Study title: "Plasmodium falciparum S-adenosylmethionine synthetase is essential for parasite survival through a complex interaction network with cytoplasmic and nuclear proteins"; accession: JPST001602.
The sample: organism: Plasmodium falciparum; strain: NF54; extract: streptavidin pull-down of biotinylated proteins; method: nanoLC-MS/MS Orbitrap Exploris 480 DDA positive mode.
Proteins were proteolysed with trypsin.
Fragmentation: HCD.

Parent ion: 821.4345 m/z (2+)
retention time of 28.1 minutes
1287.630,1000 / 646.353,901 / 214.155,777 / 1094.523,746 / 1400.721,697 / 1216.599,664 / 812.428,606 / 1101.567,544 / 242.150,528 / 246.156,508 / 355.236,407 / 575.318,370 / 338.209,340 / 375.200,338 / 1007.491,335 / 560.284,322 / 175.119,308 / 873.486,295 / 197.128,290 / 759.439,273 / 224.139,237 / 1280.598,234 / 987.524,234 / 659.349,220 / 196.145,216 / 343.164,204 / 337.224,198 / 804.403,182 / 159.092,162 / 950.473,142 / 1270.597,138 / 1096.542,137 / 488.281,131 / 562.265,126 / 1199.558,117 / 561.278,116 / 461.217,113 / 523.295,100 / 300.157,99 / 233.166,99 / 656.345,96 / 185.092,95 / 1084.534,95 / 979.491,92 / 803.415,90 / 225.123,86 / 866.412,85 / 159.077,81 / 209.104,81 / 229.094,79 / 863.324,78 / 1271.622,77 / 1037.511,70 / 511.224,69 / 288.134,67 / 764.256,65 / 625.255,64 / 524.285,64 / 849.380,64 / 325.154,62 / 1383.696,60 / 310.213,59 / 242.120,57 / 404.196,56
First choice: QLLADNNNIASIEAR
How sure: confident
Elemental formula: C68H116N22O25 | Error: +3.8 ppm | Matched intensity: 68% | Bond coverage: 13 of 14 | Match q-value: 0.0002 | Order taken from the database: Q1-L2
Peak labels: 159.077 [AS internal], 175.119 [y1+], 214.155 [a2+], 224.139 [b2-H2O+], 225.123 [b2-NH3+], 229.094 [NN internal], 242.150 [b2+], 246.156 [y2+], 300.157 [LAD internal], 337.224 [b3-H2O+], 338.209 [b3-NH3+], 355.236 [b3+], 375.200 [y3+], 488.281 [y4+], 523.295 [b5-H2O+], 575.318 [y5+], 646.353 [y6+], 759.439 [y7+], 812.428 [precursor-H2O++], 873.486 [y8+], 979.491 [b9-NH3+], 987.524 [y9+], 1084.534 [y10-NH3+], 1101.567 [y10+], 1199.558 [y11-NH3+], 1216.599 [y11+], 1270.597 [y12-NH3+], 1287.630 [y12+], 1383.696 [y13-NH3+], 1400.721 [y13+]